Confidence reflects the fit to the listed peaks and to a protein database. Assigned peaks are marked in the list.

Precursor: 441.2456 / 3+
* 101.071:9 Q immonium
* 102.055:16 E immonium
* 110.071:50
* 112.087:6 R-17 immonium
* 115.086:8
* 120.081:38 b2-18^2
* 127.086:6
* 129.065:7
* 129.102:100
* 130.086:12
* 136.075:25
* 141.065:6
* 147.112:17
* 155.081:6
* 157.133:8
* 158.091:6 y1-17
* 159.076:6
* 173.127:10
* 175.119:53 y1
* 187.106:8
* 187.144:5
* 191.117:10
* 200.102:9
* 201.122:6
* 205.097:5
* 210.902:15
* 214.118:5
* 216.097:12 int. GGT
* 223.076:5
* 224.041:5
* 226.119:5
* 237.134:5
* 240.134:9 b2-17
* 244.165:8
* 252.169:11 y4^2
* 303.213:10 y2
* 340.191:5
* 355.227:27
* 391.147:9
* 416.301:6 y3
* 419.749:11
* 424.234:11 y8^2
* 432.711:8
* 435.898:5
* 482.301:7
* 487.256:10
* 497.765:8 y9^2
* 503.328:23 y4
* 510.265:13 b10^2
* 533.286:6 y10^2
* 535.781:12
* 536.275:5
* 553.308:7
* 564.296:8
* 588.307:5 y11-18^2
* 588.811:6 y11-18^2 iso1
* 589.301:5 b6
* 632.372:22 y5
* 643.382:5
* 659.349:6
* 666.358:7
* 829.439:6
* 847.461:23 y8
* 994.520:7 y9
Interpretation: KQAFGGTESLKR
Reliability: 99%
Modifications: none; Molecular formula: C57H96N18O18; Precursor error: -0.0 ppm; Matched intensity: 38%; Backbone bonds with an ion: 9 of 11; Observed mass: 1320.715 Da; Stretches of unproven order: K1-Q2

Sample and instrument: The digestion used trypsin. The measurements were made on Q Exactive HF.